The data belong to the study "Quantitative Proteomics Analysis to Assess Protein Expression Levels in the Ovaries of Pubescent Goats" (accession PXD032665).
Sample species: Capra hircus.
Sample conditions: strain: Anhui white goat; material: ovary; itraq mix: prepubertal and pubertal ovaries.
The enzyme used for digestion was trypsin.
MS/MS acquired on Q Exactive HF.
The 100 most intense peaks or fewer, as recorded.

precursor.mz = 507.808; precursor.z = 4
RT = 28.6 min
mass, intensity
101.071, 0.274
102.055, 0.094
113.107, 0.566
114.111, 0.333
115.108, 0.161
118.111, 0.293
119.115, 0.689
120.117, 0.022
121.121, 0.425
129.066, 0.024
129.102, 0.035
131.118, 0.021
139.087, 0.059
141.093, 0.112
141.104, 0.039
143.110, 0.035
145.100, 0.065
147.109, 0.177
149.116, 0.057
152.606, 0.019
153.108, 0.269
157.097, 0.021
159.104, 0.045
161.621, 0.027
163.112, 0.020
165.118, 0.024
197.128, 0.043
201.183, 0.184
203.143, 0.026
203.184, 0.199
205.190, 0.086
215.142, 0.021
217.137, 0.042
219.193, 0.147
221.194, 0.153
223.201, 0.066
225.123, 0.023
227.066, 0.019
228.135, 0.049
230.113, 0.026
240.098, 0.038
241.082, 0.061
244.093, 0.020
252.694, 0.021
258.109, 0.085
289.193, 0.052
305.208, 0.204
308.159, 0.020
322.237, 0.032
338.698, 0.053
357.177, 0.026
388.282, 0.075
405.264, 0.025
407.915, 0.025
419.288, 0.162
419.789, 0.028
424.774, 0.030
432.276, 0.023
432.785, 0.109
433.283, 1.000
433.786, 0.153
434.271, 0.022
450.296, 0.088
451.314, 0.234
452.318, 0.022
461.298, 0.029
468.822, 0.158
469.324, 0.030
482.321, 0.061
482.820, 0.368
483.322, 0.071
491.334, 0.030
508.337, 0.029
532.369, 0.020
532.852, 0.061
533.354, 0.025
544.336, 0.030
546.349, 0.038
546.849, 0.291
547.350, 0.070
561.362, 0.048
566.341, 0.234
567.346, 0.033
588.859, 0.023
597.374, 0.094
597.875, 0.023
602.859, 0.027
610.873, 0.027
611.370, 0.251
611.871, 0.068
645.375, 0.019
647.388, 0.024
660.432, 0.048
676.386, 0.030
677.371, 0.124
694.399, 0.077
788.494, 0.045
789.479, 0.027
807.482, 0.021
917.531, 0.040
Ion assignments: 451.314 y1 +K[iTRAQ8plex], 566.341 y2 +D, 694.399 y3 +Q, 807.482 y4 +L, 433.283 b2(2+) +[iTRAQ8plex]-QK[iTRAQ8plex], 482.820 b3(2+) +V, 546.849 b4(2+) +Q, 611.370 b5(2+) +E, 676.386 y3-H2O, 677.371 y3-NH3, 338.698 y3-H2O(2+), 789.479 y4-H2O, 424.774 b2-NH3(2+), 602.859 b5-NH3(2+), 357.177 int(VQE), 660.432 int(K[iTRAQ8plex]VQ), 101.071 imm. Q, 102.055 imm. E, 305.208 tag ion, 113.107 reporter, 114.111 reporter, 115.108 reporter, 118.111 reporter, 119.115 reporter, 120.117 reporter, 121.121 reporter, 433.786 b2(2+) iso1, 452.318 y1 iso1, 483.322 b3(2+) iso1, 547.350 b4(2+) iso1, 567.346 y2 iso1, 611.871 b5(2+) iso1
Candidate: [iTRAQ8plex]-QK[iTRAQ8plex]VQELQDK[iTRAQ8plex]
Probability: 0.99
PTMs: an iTRAQ 8-plex tag on the N-terminus, an iTRAQ 8-plex tag on K2 and an iTRAQ 8-plex tag on K9; Formula: C68[13C]21H154N23[15N]3O26; Bond coverage: 7 of 8; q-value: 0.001; Measured neutral mass: 2027.203 Da; Residues the ladder does not order: Q1-K2